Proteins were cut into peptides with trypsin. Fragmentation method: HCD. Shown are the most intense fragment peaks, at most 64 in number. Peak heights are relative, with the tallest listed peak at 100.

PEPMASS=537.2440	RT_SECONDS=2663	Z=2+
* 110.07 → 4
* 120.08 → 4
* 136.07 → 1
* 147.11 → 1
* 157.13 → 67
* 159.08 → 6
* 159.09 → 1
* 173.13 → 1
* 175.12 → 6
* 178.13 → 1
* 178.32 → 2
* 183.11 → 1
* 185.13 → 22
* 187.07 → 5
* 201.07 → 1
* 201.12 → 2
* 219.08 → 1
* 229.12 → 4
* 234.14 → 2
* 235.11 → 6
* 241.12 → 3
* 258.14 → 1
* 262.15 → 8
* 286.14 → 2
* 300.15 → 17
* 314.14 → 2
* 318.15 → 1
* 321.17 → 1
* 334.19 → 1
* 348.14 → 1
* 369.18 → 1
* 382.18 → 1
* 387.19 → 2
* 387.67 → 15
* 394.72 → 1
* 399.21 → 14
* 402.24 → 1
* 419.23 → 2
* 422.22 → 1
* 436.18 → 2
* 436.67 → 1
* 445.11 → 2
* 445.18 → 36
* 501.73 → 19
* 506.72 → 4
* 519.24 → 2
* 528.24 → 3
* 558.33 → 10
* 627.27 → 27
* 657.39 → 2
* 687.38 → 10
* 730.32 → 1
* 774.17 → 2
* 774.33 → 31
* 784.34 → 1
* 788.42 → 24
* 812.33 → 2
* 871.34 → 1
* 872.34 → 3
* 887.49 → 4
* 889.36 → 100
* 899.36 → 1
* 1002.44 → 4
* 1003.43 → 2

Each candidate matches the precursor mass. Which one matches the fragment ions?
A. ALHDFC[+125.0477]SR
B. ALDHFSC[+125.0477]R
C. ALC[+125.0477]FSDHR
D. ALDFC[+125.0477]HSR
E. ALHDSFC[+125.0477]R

Best fit: D
b and y ions matched to peaks: 9 for A, 10 for B, 7 for C, 14 for D and 7 for E.

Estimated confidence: very strong, 99%
Annotated peaks: y6 889.36 | a2 157.13 | y6^2 445.18 | y5 774.33 | y4 627.27 | b2 185.13 | y7^2 501.73 | b3 300.15 | y5^2 387.67 | y3 399.21 | y2 262.15 | y1 175.12 | immonium F 120.08 | int. LD 229.12 | immonium H 110.07 | y7 1002.44 | y6-17 872.34 | prec-18^2 528.24 | y4^2 314.14 | int. LD-28 201.12 | b6 812.33 | y6-18^2 436.18 | y6-18 871.34 | y3-17 382.18 | a6 784.34 | y6-17^2 436.67